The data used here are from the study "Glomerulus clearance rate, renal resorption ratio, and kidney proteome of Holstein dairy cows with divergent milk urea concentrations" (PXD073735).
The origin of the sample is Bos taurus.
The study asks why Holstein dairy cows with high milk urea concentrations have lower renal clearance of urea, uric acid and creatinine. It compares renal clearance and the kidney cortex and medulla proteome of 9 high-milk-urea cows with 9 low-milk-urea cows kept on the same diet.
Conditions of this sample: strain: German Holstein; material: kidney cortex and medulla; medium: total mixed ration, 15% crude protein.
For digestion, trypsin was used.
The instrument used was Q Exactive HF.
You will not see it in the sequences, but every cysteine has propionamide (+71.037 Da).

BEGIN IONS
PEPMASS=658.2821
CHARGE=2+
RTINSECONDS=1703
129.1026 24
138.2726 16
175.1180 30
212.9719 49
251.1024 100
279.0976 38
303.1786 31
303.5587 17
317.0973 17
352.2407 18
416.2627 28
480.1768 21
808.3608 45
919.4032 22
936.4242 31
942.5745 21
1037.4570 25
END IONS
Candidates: {"DYTQM(diox)NDLQR": "probable"}
Formula: C52H82N16O22S
Precursor error: -1.0 ppm
Bonds covered: 6 of 9
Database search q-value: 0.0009
Source protein: Glutathione peroxidase 1 (GPX1, P00435)
Residues: 58-67
Measured neutral mass: 1314.550 Da
Peak labels:
y1	175.12
a2	251.10
b2	279.10
y2	303.18
y3	416.26
y6	808.36
y7-NH3	919.40
y7	936.42
y8	1037.46